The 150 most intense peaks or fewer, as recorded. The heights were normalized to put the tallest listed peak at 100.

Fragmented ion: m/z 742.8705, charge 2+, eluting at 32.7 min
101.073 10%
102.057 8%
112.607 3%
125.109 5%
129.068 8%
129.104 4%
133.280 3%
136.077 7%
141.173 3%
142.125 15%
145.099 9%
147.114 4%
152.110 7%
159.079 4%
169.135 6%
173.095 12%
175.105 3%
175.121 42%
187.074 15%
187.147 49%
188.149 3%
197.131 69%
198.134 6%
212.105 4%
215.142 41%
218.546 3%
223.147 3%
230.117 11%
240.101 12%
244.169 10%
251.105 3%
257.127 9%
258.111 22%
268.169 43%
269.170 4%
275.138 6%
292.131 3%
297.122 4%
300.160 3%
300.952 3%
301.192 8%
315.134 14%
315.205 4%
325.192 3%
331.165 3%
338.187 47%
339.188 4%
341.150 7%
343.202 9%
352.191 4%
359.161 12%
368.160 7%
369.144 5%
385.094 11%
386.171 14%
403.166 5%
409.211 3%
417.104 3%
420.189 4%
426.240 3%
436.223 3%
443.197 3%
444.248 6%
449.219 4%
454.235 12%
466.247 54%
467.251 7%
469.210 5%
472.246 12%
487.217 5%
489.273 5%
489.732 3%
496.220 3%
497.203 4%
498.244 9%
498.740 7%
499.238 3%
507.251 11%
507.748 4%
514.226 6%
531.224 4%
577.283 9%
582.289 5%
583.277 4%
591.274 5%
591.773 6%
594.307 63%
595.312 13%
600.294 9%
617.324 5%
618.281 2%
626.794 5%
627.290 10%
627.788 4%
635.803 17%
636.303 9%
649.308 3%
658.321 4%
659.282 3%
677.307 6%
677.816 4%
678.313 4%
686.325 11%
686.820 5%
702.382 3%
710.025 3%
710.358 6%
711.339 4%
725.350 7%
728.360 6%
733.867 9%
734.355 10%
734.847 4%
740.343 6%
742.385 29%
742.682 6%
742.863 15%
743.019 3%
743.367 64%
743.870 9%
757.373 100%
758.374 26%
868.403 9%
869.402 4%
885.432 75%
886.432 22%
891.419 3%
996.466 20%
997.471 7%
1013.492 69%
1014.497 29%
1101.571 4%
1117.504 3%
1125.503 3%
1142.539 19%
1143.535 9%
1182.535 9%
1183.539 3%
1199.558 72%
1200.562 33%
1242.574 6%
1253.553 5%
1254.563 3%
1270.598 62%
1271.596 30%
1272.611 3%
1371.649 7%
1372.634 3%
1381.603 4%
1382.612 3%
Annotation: 175.121 = y1, 338.187 = y2, 466.247 = y3, 594.307 = y4, 757.373 = y5, 885.432 = y6, 1013.492 = y7, 507.251 = y7++, 1142.539 = y8, 1199.558 = y9, 1270.598 = y10, 635.803 = y10++, 1371.649 = y11, 686.325 = y11++, 215.142 = b2, 343.202 = b4, 472.246 = b5, 728.360 = b7, 449.219 = y3-NH3, 577.283 = y4-NH3, 740.343 = y5-NH3, 868.403 = y6-NH3, 996.466 = y7-NH3, 498.740 = y7-NH3++, 1125.503 = y8-NH3, 1182.535 = y9-NH3, 591.274 = y9-H2O++, 591.773 = y9-NH3++, 626.794 = y10-H2O++, 627.290 = y10-NH3++, 197.131 = b2-H2O, 268.169 = b3-H2O, 325.192 = b4-H2O, 454.235 = b5-H2O, 583.277 = b6-NH3, 710.358 = b7-H2O, 711.339 = b7-NH3, 187.147 = a2, 315.205 = a4, 444.248 = a5, 733.867 = prec-H2O++, 734.355 = prec-NH3++, 129.068 = internal AG, 145.099 = internal TA-CO, 159.079 = internal GE-CO, 173.095 = internal TA, 187.074 = internal GE, 212.105 = internal TAG-H2O, 230.117 = internal TAG, 240.101 = internal EQ-H2O, 257.127 = internal QQ, 258.111 = internal EQ, 292.131 = internal QY, 297.122 = internal GEQ-H2O, 315.134 = internal GEQ, 359.161 = internal TAGE, 368.160 = internal EQQ-H2O, 386.171 = internal EQQ, 443.197 = internal GEQQ, 101.073 = immonium Q, 102.057 = immonium E, 136.077 = immonium Y, 188.149 = a2 isotope, 198.134 = b2-H2O isotope, 269.170 = b3-H2O isotope, 339.188 = y2 isotope, 467.251 = y3 isotope, 499.238 = y7-NH3++ isotope, 507.748 = y7++ isotope, 595.312 = y4 isotope, 627.788 = y10-NH3++ isotope, 636.303 = y10++ isotope, 686.820 = y11++ isotope, 758.374 = y5 isotope, 869.402 = y6-NH3 isotope, 886.432 = y6 isotope, 997.471 = y7-NH3 isotope, 1014.497 = y7 isotope, 1143.535 = y8 isotope, 1183.539 = y9-NH3 isotope, 1200.562 = y9 isotope, 1271.596 = y10 isotope, 1272.611 = y10 2nd isotope
Possible identities: {"LTAGEQQYQQYR": "confident, 99%"}
Modifications: none; Precursor mass error: +14.1 ppm; Share of listed intensity explained: 78%; Bond coverage: 11 of 11; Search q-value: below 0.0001; Measured neutral mass: 1483.726 Da; Order not fixed by the main ion series: none

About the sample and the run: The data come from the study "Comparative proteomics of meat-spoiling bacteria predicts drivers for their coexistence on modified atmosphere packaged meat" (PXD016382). Five meat-spoiling bacteria (Brochothrix thermosphacta and four lactic acid bacteria of the genera Carnobacterium and Leuconostoc) were grown in a meat simulation medium under constant aeration with air, 100% N2, 30% CO2/70% O2 or 30% CO2/70% N2. The study asks how oxygen and carbon dioxide reshape each species' proteome, using label-free quantitative proteomics of exponential-phase cells from triplicate cultures. Recorded for this sample: material: bacterial cells; medium: meat simulation medium; time: exponential growth phase. Digest: trypsin. Acquisition details: instrument Q Exactive HF-X, fragmentation HCD.